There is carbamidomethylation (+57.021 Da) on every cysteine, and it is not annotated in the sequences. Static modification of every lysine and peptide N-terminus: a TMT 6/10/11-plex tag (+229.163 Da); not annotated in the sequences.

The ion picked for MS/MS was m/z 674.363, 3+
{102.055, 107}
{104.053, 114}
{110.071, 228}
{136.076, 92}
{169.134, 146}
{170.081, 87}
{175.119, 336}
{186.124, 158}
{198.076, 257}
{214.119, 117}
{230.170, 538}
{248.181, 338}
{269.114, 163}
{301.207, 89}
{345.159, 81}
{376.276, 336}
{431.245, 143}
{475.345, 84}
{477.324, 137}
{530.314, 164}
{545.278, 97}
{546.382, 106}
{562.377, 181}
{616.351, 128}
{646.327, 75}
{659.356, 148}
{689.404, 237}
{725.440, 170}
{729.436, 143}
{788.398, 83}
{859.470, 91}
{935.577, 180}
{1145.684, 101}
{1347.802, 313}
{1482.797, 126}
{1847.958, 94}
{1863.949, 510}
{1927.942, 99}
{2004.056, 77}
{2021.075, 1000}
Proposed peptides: {"AVESLMAANEEKDR": "strong"}
Mods: only the fixed ones
Theoretical neutral mass: 2020.0665 Da
Cleavages seen: 4 of 13
Organism: Homo sapiens
Identified fragments: 102.055 is imm E, 104.053 is imm M, 175.119 is y1, 230.170 is cleaved tag, 301.207 is b1, 616.351 is b4, 729.436 is b5, 2021.075 is prec

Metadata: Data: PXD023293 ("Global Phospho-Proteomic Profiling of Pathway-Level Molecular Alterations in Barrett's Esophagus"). Species: Homo sapiens. Sample conditions: material: esophageal biopsy; multiplexed: Barrett's esophagus, paired adjacent normal and non-Barrett's control biopsies. Proteins were digested with trypsin. Spectrometer: Q Exactive HF-X. Processing: isotope clusters collapsed and converted to charge 1; other peaks left as measured.